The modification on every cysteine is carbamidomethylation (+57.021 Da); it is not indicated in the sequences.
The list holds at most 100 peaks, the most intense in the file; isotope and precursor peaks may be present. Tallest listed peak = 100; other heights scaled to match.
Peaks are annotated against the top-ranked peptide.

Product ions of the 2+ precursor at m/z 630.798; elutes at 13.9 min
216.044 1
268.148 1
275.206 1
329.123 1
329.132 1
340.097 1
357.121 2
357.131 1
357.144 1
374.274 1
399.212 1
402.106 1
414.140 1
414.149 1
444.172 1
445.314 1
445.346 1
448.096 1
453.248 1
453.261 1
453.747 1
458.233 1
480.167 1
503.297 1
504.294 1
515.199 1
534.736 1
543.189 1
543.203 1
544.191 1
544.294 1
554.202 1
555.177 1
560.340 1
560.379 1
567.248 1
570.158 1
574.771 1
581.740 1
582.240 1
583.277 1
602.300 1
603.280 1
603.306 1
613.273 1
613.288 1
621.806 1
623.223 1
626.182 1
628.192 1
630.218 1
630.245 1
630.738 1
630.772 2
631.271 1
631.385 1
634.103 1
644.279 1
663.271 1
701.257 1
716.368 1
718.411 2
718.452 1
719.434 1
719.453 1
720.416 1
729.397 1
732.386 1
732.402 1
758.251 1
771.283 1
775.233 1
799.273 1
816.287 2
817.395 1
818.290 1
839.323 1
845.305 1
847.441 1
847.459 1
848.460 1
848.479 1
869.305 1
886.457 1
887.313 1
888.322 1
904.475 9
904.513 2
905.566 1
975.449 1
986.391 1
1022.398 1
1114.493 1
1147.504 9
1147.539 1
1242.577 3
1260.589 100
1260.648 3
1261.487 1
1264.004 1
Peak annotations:
* 1260.589 = p
* 904.475 = y9
* 1147.504 = y10
* 718.411 = y7
* 816.287 = b7
* 357.121 = b2
* 986.391 = b9
* 560.340 = y5
* 543.189 = b4
* 414.140 = b3
* 701.257 = b6
* 544.191 = b4 M+1
* 275.206 = y2
* 329.123 = a2
* 887.313 = b8
* 888.322 = b8 M+1
* 216.044 = imm. Y(ph)
* 1114.493 = b10
* 374.274 = y3
* 847.459 = y8
* 445.314 = y4
* 848.460 = y8 M+1
* 869.305 = b8-H2O
* 886.457 = y9-H2O
Call: IY(+79.97)GESADAVKK
Probability: 0.99
Close rivals: n/a
Bond coverage: 9 of 10
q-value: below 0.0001
Neutral mass: 1259.581 Da
Residues whose order the peaks leave open: S5-A6

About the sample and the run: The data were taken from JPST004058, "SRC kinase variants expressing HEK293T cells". Derived from Homo sapiens. Experimental condition: strain: HEK293T; material: cell lysate; extract: TiO2 phosphopeptide enrichment. Protease for the digest: trypsin.